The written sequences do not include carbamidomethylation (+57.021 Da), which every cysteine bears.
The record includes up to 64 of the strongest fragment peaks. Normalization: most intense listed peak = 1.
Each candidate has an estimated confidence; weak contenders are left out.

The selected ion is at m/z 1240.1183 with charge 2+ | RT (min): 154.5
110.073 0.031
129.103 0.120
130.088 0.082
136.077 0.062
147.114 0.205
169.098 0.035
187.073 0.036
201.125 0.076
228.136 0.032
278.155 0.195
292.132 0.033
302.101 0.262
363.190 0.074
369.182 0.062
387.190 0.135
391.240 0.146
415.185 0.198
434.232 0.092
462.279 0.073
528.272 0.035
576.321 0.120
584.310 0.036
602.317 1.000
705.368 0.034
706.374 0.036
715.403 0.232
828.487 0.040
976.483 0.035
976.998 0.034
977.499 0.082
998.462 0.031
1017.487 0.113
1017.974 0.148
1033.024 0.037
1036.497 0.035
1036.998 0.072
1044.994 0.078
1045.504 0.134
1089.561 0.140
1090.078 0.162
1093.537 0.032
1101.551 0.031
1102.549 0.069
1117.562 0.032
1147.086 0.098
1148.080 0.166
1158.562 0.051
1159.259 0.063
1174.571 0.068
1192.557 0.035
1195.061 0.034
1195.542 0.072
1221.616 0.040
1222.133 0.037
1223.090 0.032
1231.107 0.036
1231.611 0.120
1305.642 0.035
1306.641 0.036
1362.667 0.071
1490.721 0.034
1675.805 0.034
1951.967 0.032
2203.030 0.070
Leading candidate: ADDIINSSGYRIGPSEVENALMK (0.99)
Modified residues: none
Formula: C105H171N29O38S
Theoretical neutral mass: 2478.2061 Da
Intensity explained: 50%
Source protein: Acyl-coenzyme A synthetase ACSM2B, mitochondrial (ACSM2B, Q68CK6)
Location: 462-484
Protein's organism: Homo sapiens
Neutral mass: 2478.222 Da
Order not fixed by the main ion series: A1-D2, N6-R11, P14-E16
What each peak is:
b3: 302.101
y1: 147.114
b4: 415.185
y2: 278.155
y3: 391.240
y20^2: 1089.561
a4: 387.190
b20^2+i: 1045.504
y5: 576.321
parent-NH3^2: 1231.611
y1-H2O: 129.103
y21^2: 1147.086
y1-NH3: 130.088
b20^2: 1044.994
y4: 462.279
b20-NH3^2+i: 1036.998
b13: 1362.667
y11: 1174.571
imm Y: 136.077
b22-NH3^2: 1158.562
y19^2: 1033.024
parent-H2O^2: 1231.107
b12+i: 1306.641
b2: 187.073
y18^2: 976.483
b12: 1305.642
b5: 528.272
b20-NH3^2: 1036.497
b11: 1192.557
y6: 705.368
b16: 1675.805
y10: 1117.562
int IN: 228.136
y18: 1951.967
b21^2: 1101.551

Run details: The specimen is from Homo sapiens. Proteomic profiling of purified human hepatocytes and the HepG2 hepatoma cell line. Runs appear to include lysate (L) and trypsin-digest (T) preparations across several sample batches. Sample conditions: method: Q Exactive, LC-MS/MS. Peptides were produced with trypsin as the protease. MS2 fragmentation method: HCD.